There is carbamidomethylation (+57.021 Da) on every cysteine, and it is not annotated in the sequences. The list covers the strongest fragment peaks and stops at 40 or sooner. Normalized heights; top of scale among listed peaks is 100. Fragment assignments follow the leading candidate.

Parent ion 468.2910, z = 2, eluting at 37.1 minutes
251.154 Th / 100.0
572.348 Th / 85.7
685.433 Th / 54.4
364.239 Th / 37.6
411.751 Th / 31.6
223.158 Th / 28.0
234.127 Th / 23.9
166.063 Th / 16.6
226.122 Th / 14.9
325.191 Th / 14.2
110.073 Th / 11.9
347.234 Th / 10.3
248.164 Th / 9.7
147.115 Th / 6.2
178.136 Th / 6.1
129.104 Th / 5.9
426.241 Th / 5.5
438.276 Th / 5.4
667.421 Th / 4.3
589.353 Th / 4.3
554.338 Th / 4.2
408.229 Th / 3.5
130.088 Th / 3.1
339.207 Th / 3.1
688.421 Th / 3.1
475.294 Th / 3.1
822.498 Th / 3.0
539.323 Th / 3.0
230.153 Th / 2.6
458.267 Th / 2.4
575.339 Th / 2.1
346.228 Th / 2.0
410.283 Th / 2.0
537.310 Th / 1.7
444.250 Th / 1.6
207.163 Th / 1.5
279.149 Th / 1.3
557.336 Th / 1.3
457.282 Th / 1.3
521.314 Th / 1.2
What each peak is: 147.12 = y1 +K, 248.16 = y2 +T, 347.23 = y3 +V, 475.29 = y4 +Q, 572.35 = y5 +P, 685.43 = y6 +I, 822.50 = y7 +H, 411.75 = y7++, 251.15 = b2 +LH, 364.24 = b3 +I, 589.35 = b5 +PQ, 688.42 = b6 +V, 129.10 = y1-H2O, 130.09 = y1-NH3, 230.15 = y2-H2O, 457.28 = y4-H2O, 458.27 = y4-NH3, 554.34 = y5-H2O, 667.42 = y6-H2O, 346.23 = b3-H2O, 223.16 = a2, 226.12 = internal PQ, 325.19 = internal PQV, 339.21 = internal IPQ, 426.24 = internal PQVT, 438.28 = internal IPQV, 110.07 = immonium H
Best match: LHIPQVTK
Match confidence: 99%
Modified residues: none; Calculated mass: 934.5600 Da; Error: +7.9 ppm; Share of listed intensity explained: 87%; Cleavages seen: 7 of 7; Protein: Kelch-like protein 14 (KLHL14, Q9P2G3); Residues: 164-171

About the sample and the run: The specimen is from Homo sapiens. How were the ions fragmented? By HCD.